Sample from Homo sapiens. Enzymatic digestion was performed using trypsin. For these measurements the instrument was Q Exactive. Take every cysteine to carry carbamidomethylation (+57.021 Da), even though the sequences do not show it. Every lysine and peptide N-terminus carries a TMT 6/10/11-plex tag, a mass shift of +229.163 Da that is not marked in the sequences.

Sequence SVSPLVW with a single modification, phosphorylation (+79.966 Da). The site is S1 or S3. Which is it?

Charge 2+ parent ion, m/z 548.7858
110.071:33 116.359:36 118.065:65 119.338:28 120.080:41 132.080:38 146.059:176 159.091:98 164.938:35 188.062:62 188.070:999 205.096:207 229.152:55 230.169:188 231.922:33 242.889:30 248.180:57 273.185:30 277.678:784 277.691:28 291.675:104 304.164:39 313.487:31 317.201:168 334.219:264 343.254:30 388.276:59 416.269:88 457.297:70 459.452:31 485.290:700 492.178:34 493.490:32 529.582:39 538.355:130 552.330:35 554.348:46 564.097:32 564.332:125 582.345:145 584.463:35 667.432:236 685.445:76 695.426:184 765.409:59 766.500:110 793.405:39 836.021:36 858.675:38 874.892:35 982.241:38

The modification sits at S3, so the peptide is SVS(ph)PLVW. Judged by b1 at 317.201 and b2 at 416.269, the fit is to S3 and not to S1.

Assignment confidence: 99%
Annotated peaks:
* 485.290 = b3-H3PO4
* 205.096 = y1
* 230.169 = intact tag
* 695.426 = b5-H3PO4
* 317.201 = b1
* 582.345 = b4-H3PO4
* 159.091 = imm. W
* 416.269 = b2
* 388.276 = a2
* 765.409 = a5
* 304.164 = y2
* 793.405 = b5